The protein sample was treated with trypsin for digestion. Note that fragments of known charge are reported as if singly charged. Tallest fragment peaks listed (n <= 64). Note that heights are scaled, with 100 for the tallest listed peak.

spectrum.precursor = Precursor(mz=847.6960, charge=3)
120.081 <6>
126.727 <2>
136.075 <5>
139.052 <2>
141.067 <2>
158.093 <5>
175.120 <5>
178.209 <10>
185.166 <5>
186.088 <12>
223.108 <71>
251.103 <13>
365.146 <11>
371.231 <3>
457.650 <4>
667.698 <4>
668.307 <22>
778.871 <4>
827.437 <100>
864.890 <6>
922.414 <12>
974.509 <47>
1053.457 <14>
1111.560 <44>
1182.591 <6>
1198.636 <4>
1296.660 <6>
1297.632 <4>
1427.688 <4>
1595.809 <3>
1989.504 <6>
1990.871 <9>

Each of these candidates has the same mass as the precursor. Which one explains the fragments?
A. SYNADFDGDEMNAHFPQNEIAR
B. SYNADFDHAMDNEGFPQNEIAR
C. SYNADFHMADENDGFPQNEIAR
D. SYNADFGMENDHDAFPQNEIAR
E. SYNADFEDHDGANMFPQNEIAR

Best fit: A
Matching b and y ions: 14 for A, 9 for B, 8 for C, 9 for D and 8 for E.

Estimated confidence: near certain, 99%
Marked peaks: Imm-F 120.08; Imm-Y 136.08; y1-NH3 158.09; y1 175.12; int NA 186.09; a2 223.11; b2 251.10; b3 365.15; y13++ 778.87; y7 827.44; y15++ 864.89; y16++ 922.41; y8 974.51; y18++ 1053.46; y9 1111.56; y10 1182.59; y11 1296.66; y12 1427.69; y17 1990.87